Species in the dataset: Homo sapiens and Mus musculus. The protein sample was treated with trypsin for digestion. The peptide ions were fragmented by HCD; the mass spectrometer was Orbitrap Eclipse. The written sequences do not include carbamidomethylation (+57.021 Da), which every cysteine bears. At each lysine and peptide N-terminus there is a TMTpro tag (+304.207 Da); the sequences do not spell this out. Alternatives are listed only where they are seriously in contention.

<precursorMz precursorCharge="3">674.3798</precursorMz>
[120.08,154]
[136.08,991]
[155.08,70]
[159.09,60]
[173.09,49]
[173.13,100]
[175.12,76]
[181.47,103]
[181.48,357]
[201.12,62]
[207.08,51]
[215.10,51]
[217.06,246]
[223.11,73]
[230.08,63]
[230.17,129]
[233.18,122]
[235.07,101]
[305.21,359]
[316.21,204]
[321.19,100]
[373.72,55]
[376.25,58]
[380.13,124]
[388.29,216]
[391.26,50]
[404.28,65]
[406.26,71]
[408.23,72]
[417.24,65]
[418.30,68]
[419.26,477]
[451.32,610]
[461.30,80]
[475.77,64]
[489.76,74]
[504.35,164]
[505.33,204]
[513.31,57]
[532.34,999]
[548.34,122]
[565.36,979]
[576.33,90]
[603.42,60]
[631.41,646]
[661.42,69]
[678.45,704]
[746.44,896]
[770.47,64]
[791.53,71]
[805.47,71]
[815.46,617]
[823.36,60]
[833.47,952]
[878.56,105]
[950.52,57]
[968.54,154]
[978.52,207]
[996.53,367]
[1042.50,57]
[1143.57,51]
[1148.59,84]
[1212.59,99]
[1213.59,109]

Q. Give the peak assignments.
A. 136.08 imm Y, 173.13 int(SI-CO), 201.12 int(SI), 207.08 int(M[Oxidation]S-CO), 215.10 int(VD), 217.06 int(M[Oxidation]S-H2O), 235.07 int(M[Oxidation]S), 305.21 intact tag, 391.26 a1, 419.26 b1, 451.32 y1, 504.35 a2, 532.34 b2, 548.34 y2-NH3, 565.36 y2, 603.42 a3, 631.41 b3, 661.42 y3-NH3, 678.45 y3, 746.44 b4, 791.53 y4, 805.47 a5, 815.46 b5-H2O, 833.47 b5, 878.56 y5, 968.54 a6, 978.52 b6-H2O, 996.53 b6, 1143.57 b7, 1212.59 b8-H2O, 1213.59 b8-H2O+i

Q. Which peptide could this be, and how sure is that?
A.
1. NLVDSYM[Oxidation]SIINK	very strong, 99%

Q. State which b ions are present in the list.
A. b1, b2, b3, b4, b5, b6 and b7.

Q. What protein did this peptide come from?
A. Dynamin-3 (DNM3, Q9UQ16, Homo sapiens), residues 664 to 675; the same sequence is also encoded elsewhere (other genes: 1).